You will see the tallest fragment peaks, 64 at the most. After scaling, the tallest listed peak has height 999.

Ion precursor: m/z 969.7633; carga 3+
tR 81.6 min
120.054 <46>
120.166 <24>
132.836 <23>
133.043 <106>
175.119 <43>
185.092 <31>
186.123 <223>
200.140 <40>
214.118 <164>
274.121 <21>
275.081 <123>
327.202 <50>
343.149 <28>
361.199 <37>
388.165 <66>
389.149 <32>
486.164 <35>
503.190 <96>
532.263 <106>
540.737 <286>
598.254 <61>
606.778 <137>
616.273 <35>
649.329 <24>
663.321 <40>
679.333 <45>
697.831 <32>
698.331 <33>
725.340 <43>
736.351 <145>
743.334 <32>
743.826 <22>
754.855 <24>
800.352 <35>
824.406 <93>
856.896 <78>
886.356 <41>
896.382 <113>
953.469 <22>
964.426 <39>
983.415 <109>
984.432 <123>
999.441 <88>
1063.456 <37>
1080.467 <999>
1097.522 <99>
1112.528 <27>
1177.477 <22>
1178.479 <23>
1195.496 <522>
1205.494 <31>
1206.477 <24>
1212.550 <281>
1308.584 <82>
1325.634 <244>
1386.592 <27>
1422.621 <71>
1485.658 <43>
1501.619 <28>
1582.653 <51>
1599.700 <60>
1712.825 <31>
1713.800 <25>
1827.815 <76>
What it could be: {"NVLTC[+57.0215]HVC[+57.0215]LDIC[+57.0215]NIDPSC[+57.0215]GFGNWR": 0.99}
Modified residues: carbamidomethylation on C5, carbamidomethylation on C8, carbamidomethylation on C12 and carbamidomethylation on C18
Chemical formula: C122H187N37O38S4
Mass error: -1.4 ppm
Cleavages seen: 19 of 23
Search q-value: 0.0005
Observed mass: 2906.268 Da
Fragment matches:
1080.467  y9
1195.496  y10
540.737  y9(2+)
1212.550  b10
1325.634  b11
186.123  a2
214.118  b2
736.351  y6
606.778  b10(2+)
275.081  int. C[+57.0215]N
984.432  b8
896.382  y7
983.415  y8
133.043  Imm-C(cam)
532.263  y4
1097.522  b9
503.190  int. DIC[+57.0215]N
824.406  b7
1308.584  y11
856.896  b14(2+)
1827.815  b15
1422.621  y12
388.165  int. IC[+57.0215]N
598.254  y10(2+)
1599.700  b13
1582.653  y13
327.202  b3
679.333  y5
175.119  y1
725.340  b6
1485.658  b12
663.321  b11(2+)
361.199  y2
800.352  b13(2+)
743.334  b12(2+)
389.149  int. C[+57.0215]LD
185.092  int. PS
1178.479  y10-NH3
1177.477  y10-H2O
274.121  int. C[+57.0215]L

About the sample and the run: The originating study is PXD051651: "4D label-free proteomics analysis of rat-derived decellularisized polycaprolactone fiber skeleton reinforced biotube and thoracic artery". The sample was obtained from Rattus norvegicus. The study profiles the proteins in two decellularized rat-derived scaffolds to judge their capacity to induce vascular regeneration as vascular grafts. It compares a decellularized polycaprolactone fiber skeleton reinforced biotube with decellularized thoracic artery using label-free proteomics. Conditions of this sample: material: decellularized polycaprolactone fiber reinforced biotube. Protease: trypsin. Instrument and fragmentation method: Orbitrap Fusion, HCD.